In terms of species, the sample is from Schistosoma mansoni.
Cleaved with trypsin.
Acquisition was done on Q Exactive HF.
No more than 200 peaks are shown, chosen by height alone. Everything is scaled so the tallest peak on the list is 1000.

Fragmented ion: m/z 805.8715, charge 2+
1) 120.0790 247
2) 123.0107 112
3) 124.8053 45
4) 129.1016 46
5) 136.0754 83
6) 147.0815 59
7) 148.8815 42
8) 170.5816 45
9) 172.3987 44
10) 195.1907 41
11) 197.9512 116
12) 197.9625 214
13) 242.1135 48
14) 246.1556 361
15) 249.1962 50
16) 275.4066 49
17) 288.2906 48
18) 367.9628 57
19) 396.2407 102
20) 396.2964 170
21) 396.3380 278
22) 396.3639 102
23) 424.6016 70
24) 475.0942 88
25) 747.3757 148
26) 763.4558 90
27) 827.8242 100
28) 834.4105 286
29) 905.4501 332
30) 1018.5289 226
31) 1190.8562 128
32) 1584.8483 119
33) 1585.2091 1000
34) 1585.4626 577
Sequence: DSFNELASWLSDAR
Estimated confidence: 0.90
PTMs: none; Molecular formula: C70H103N19O25; Theoretical neutral mass: 1609.7372 Da; Precursor error: -5.5 ppm; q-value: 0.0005; Protein: Small monomeric GTPase (G4VHJ2); Species: Schistosoma mansoni
Annotated peaks: 246.1556 -> y2, 747.3757 -> y6, 834.4105 -> y7, 905.4501 -> y8, 1018.5289 -> y9, 120.0790 -> Imm-F